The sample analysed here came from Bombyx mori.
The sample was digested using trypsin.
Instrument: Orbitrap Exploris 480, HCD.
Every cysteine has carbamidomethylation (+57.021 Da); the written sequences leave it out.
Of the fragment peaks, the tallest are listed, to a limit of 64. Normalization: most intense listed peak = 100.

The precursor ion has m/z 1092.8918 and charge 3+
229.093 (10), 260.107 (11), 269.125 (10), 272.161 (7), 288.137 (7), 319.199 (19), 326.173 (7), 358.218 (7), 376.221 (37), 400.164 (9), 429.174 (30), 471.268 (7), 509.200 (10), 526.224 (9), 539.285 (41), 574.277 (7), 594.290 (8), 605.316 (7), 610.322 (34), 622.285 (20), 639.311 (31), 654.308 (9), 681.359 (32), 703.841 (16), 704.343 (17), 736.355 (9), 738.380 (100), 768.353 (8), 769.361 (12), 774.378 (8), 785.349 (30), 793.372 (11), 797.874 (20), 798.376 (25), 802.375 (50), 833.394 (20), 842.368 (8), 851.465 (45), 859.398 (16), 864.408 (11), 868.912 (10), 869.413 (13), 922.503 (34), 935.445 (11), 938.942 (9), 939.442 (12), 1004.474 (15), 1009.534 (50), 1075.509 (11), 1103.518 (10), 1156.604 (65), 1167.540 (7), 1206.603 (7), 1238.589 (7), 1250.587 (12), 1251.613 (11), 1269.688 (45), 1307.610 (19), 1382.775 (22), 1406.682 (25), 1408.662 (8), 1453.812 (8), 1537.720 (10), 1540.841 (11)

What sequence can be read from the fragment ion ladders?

From precursor m/z 1092.8918 and charge 3+, the neutral mass comes to 3275.654 Da.

Take water plus a proton (19.018) as the start and read the y series from the C-terminus:
y ion 319.199: +300.181 = a gap of unknown composition
y ion 376.221: +57.022 = G
y ion 539.285: +163.064 = Y
y ion 610.322: +71.037 = A
y ion 681.359: +71.037 = A
y ion 738.380: +57.021 = G
y ion 851.465: +113.085 = L/I
y ion 922.503: +71.038 = A
y ion 1009.534: +87.031 = S
y ion 1156.604: +147.070 = F
y ion 1269.688: +113.084 = L/I
y ion 1382.775: +113.087 = L/I
y ion 1453.812: +71.037 = A
y ion 1540.841: +87.029 = S
Going from the last y ion to the whole peptide (MH+): 1735.82 = a gap of unknown composition

b fragments, read from the N-terminus, starting with one proton (1.007):
b ion 429.174: +428.167 = a gap of unknown composition
b ion 526.224: +97.050 = P
b ion 639.311: +113.087 = L/I
b ion 802.375: +163.064 = Y
b ion 859.398: +57.023 = G
b ion 1103.518: +244.120 = a gap that could be F + P, or L/I + M
b ion 1250.587: +147.069 = F
b ion 1307.610: +57.023 = G
b ion 1406.682: +99.072 = V
b ion 1537.720: +131.038 = M

From b 1537.720, y 1540.841 and the neutral mass: 199.11 = a gap that could be A + Q

Sequence with mass gaps: [gap 428.167]PLYG[gap 244.120]FGVM[gap 199.11]SALLFSALGAAYG[gap 300.181]. Each L may be isoleucine.

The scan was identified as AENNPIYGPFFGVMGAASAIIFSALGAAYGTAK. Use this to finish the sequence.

428.167: AENN, 428.166 by calculation
244.120: PF, 244.121 by calculation
199.11: GAA, 199.096 by calculation
300.181: TAK, 300.180 by calculation
Its calculated mass is 3275.633 Da, and the precursor gives 3275.654.

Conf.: 0.99
Fragment annotation: 229.093 = internal-NN; 260.107 = internal-MGA; 272.161 = internal-SAI; 288.137 = internal-GVM; 319.199 = y3; 376.221 = y4; 429.174 = b4; 509.200 = b5-NH3; 526.224 = b5; 539.285 = y5; 610.322 = y6; 622.285 = b6-NH3; 639.311 = b6; 681.359 = y7; 738.380 = y8; 774.378 = a7; 785.349 = b7-NH3; 802.375 = b7; 842.368 = b8-NH3; 851.465 = y9; 859.398 = b8; 922.503 = y10; 1009.534 = y11; 1103.518 = b10; 1156.604 = y12; 1250.587 = b11; 1269.688 = y13; 1307.610 = b12; 1382.775 = y14; 1406.682 = b13; 1453.812 = y15; 1537.720 = b14; 1540.841 = y16